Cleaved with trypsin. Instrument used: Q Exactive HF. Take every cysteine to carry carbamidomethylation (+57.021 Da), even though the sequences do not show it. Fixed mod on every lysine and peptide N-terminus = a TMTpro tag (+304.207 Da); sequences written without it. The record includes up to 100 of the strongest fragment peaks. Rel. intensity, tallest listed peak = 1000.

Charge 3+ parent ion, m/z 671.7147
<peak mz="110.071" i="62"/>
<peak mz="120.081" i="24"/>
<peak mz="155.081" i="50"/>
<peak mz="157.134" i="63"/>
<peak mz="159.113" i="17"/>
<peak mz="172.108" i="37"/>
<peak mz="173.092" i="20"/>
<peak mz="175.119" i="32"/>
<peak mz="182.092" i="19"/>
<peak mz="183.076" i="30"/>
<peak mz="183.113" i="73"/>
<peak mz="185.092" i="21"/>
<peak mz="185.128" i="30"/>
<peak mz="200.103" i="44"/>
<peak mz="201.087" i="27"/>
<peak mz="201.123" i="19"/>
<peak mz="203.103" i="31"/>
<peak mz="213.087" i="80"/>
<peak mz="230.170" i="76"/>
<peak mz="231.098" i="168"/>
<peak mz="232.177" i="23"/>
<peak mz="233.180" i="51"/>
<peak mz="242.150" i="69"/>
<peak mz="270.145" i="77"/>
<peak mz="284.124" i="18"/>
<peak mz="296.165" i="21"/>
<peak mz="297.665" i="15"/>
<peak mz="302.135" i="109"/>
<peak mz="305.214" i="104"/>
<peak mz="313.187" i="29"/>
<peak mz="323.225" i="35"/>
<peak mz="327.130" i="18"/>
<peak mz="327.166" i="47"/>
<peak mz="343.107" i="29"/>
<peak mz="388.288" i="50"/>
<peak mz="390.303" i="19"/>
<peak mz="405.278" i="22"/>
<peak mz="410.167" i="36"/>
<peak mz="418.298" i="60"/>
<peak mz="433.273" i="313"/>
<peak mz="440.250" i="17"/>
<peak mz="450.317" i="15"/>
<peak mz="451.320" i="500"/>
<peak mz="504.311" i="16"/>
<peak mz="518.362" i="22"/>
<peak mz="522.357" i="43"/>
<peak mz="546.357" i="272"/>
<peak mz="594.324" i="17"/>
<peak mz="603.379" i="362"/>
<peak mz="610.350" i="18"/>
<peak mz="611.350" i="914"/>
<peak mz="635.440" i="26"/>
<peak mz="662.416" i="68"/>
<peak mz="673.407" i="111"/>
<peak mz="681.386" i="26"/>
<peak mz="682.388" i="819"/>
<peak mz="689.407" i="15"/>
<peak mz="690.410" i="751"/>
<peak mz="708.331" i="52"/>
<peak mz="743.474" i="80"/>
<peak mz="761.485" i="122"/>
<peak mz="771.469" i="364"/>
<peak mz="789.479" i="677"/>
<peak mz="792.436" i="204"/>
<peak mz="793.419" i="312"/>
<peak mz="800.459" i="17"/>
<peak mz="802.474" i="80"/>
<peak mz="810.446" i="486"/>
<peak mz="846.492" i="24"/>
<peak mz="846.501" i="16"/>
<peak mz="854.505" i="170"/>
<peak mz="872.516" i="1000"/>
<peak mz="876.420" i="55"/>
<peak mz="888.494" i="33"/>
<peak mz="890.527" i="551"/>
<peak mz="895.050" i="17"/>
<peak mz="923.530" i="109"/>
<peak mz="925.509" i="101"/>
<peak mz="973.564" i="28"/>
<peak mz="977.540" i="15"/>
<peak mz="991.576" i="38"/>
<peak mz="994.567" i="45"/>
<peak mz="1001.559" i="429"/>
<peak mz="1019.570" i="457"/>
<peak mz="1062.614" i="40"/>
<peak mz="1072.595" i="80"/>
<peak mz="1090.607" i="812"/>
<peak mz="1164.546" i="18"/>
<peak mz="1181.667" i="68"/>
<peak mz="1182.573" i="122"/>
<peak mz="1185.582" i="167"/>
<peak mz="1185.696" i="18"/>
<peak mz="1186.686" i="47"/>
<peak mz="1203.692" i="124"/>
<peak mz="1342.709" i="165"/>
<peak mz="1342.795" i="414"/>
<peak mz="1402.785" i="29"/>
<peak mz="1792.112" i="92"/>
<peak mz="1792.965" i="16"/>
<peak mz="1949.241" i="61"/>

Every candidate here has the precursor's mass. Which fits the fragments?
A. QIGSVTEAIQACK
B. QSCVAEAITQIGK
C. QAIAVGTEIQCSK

Answer A: QIGSVTEAIQACK.

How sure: very strong, 99%
What each peak is: 872.516 is b6-H2O, 611.350 is y2, 682.388 is y3, 1090.607 is b8, 690.410 is b4, 789.479 is b5, 890.527 is b6, 451.320 is y1, 810.446 is y4, 1019.570 is b7, 1001.559 is b7-H2O, 771.469 is b5-H2O, 603.379 is b3, 433.273 is b1, 793.419 is y4-NH3, 546.357 is b2, 792.436 is y4-H2O, 231.098 is TE internal, 1203.692 is b9, 761.485 is a5, 302.135 is TEA internal, 923.530 is y5, 305.214 is tag ion, 213.087 is TE-H2O internal, 1072.595 is b8-H2O, 183.113 is VT-H2O internal, 242.150 is IQ internal, 662.416 is a4, 157.134 is AI-CO internal, 994.567 is y6, 200.103 is QA internal, 1062.614 is a8, 991.576 is a7, 172.108 is QA-CO internal, 203.103 is TE-CO internal, 183.076 is EA-H2O internal, 185.128 is AI internal, 313.187 is AIQ internal, 1402.785 is b11, 201.087 is EA internal, 518.362 is a2, 405.278 is a1, 173.092 is EA-CO internal, 201.123 is VT internal, 284.124 is TEA-H2O internal, 594.324 is y2-NH3, 297.665 is y2-NH3++, 977.540 is y6-NH3